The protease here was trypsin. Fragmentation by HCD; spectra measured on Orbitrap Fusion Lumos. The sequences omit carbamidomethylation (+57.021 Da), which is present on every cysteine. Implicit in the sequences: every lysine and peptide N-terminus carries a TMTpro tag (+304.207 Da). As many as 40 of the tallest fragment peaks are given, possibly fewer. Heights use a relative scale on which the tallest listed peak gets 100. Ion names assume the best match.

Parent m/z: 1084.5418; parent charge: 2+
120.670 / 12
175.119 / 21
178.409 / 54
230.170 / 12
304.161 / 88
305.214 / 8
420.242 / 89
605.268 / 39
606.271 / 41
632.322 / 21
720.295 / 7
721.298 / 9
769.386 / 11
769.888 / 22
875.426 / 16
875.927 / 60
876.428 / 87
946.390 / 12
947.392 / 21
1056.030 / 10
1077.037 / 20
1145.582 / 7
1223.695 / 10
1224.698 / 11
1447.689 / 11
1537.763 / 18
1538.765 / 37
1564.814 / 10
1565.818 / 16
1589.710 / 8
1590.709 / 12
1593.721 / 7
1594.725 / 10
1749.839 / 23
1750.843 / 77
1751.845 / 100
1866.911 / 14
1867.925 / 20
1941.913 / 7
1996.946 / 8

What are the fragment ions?
mz,ion
175.119,y1 +R
304.161,y2 +E
605.268,y4 +WD
720.295,y5 +D
946.390,y7 +PE
420.242,b1 +D
632.322,b3 +PD
305.214,intact tag

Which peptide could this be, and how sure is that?
DPDASKPEDWDER (confidence 99%)

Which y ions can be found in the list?
y1, y2, y4, y5 and y7.